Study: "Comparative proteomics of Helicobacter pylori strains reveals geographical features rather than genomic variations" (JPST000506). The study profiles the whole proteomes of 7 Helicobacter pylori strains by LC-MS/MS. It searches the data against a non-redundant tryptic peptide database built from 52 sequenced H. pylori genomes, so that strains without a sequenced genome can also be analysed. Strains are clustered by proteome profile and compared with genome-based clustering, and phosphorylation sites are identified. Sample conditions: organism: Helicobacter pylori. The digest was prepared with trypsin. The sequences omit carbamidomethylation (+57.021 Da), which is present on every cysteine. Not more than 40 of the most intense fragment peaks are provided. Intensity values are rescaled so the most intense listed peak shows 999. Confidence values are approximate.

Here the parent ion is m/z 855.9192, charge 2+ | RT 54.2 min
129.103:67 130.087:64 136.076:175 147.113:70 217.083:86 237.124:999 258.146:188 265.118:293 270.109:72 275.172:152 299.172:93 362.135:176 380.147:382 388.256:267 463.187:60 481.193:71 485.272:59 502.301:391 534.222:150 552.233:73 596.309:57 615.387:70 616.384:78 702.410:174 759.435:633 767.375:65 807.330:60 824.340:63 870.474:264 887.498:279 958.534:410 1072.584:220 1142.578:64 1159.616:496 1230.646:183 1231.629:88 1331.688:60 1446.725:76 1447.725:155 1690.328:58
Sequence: TYDTASNAQGSLNLQK
Conf.: very high
Calculated monoisotopic mass: 1709.8220 Da
Precursor mass error: +1.1 ppm
What each peak is: y1-H2O (129.103), y1-NH3 (130.087), imm(Y) (136.076), y1 (147.113), DT internal (217.083), a2 (237.124), y2-NH3 (258.146), b2 (265.118), y2 (275.172), b3-H2O (362.135), b3 (380.147), y3 (388.256), b4-H2O (463.187), b4 (481.193), y4-NH3 (485.272), y4 (502.301), b5-H2O (534.222), b5 (552.233), y5 (615.387), y6 (702.410), y7 (759.435), b8-NH3 (807.330), b8 (824.340), y8-NH3 (870.474), y8 (887.498), y9 (958.534), y10 (1072.584), y11-NH3 (1142.578), y11 (1159.616), y12 (1230.646), y13 (1331.688), y14 (1446.725)